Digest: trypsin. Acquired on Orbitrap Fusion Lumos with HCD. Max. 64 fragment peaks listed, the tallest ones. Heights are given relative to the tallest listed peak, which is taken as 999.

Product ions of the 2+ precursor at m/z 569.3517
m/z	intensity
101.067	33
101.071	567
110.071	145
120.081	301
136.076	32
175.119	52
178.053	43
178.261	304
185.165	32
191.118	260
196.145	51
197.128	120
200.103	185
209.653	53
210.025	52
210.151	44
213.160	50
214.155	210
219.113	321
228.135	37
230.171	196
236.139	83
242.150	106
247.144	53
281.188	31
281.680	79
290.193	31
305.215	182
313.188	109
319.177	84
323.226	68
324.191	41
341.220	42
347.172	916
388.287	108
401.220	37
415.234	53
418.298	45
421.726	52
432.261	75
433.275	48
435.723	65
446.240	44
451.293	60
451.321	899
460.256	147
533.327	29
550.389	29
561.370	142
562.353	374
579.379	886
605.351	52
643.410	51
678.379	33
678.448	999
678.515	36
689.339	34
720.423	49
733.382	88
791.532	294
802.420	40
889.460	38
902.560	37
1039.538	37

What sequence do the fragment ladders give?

Precursor record: m/z 569.3517 | charge 2+ | neutral mass 1136.689 Da.

Take water plus a proton (19.018) as the start and read the y series from the C-terminus:
y1 451.321: +432.303 = K(+304.21)
y2 579.379: +128.058 = Q
y3 678.448: +99.069 = V
y4 791.532: +113.084 = L/I
MH+ exceeds the last y ion by 346.16, corresponding to a stretch of undetermined residues

Reading from the N-terminal end, the b series starts at a proton (1.007):
b2 219.113: +218.106 = perhaps A + F (order unknown)
b3 347.172: +128.059 = Q
b4 460.256: +113.084 = L/I
Difference between MH+ less water and the last b ion: 659.43 = a stretch of undetermined residues

Partial sequence: [218.106 Da]QLVQK[TMTpro]. L stands for leucine or isoleucine, which have the same mass.

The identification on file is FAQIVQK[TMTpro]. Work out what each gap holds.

FA accounts for the 218.106 gap (calc. 218.106).
Its calculated mass is 1136.688 Da, and the precursor gives 1136.689.

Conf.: near certain, 98%
Marked peaks: y1+ at 451.321; y2+ at 579.379; y3+ at 678.448; y4+ at 791.532; b2+ at 219.113; b3+ at 347.172; b4+ at 460.256; y2-H2O+ at 561.370; y2-NH3+ at 562.353; y5-NH3+ at 902.560; a2+ at 191.118; a3+ at 319.177; a4+ at 432.261; internal IV-CO at 185.165; internal AQ at 200.103; internal IV at 213.160; internal QI-CO at 214.155; internal VQ at 228.135; internal QI at 242.150; internal AQI at 313.188; internal QIV at 341.220; immonium Q at 101.071; immonium F at 120.081; whole tag at 305.215